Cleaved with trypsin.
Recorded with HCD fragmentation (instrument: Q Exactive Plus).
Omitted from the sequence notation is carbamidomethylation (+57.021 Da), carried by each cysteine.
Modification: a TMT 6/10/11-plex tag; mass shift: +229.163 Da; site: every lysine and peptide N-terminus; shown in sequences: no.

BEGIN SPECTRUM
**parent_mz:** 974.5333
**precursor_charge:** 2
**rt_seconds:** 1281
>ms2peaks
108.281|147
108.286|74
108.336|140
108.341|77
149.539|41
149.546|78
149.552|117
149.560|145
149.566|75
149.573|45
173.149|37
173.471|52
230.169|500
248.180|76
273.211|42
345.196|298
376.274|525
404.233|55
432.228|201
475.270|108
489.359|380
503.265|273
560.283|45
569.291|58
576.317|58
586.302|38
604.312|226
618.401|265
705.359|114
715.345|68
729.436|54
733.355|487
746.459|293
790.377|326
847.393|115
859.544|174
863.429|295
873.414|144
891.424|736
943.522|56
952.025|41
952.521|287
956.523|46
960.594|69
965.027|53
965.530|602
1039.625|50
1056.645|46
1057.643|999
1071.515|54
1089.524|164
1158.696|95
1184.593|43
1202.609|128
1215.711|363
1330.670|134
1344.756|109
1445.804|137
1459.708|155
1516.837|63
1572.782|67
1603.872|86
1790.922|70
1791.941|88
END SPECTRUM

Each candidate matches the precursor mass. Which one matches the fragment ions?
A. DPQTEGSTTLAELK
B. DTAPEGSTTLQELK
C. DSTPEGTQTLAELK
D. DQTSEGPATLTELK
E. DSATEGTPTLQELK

Selected: E, DSATEGTPTLQELK. b and y ions matched in the spectrum: 8 for A, 13 for B, 10 for C, 11 for D and 25 for E.

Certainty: 0.99
Assigned peaks:
230.169: tag ion
345.196: b_1
376.274: y_1
404.233: a_2
432.228: b_2
475.270: a_3
489.359: y_2
503.265: b_3
569.291: int PTLQE
576.317: a_4
586.302: b_4-H2O
604.312: b_4
618.401: y_3
705.359: a_5
715.345: b_5-H2O
729.436: y_4-NH3
733.355: b_5
746.459: y_4
790.377: b_6
859.544: y_5
863.429: a_7
873.414: b_7-H2O
891.424: b_7
960.594: y_6
965.530: precursor-H2O²⁺
1039.625: y_7-H2O
1057.643: y_7
1071.515: b_9-H2O
1089.524: b_9
1158.696: y_8
1184.593: b_10-H2O
1202.609: b_10
1215.711: y_9
1330.670: b_11
1344.756: y_10
1445.804: y_11
1459.708: b_12
1516.837: y_12
1572.782: b_13
1603.872: y_13